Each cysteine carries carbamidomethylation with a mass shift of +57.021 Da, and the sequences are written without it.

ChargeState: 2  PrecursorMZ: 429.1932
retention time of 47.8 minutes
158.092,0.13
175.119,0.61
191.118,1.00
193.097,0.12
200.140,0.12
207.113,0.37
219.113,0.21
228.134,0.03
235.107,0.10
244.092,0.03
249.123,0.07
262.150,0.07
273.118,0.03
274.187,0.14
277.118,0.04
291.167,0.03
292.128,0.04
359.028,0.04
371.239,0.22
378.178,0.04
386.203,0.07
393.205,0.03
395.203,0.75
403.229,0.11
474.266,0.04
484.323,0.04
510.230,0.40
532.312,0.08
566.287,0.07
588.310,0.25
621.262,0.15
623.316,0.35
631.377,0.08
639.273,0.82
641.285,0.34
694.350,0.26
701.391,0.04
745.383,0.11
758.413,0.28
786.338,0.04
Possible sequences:
1. AFEDGYR: very strong, 99%
Elemental formula: C38H52N10O13; Precursor error: +0.4 ppm; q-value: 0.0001; Protein: 3-isopropylmalate dehydratase small subunit (leuD, Q9HZA4); Measured neutral mass: 856.372 Da; Order not fixed by the main ion series: G5-Y6
Annotation: y1-NH3 158.092, y1 175.119, a2 191.118, b2 219.113, int(FE-CO) 249.123, int(FE) 277.118, y3-NH3 378.178, y3 395.203, y4 510.230, y5-H2O 621.262, y5 639.273, y6 786.338

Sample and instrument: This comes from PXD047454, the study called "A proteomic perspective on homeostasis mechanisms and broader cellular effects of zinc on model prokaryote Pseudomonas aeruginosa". Sampled organism(s): Pseudomonas aeruginosa PAO1. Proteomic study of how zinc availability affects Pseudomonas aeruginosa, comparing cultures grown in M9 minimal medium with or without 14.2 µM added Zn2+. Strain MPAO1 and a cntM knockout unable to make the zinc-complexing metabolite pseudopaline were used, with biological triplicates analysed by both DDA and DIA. Cell pellets lysed in HEPES/SDS, benzonase, DTT/iodoacetamide, magnetic bead (SP3-like) clean-up, trypsin digestion; C18 nanoLC 240-min gradient on Q Exactive, DDA top10 and DIA 24 m/z windows. Conditions of this sample: material: cells; medium: M9 minimal medium; time: 16 h (mid-log phase). Proteins were subjected to digestion with trypsin. Data were collected on Q Exactive.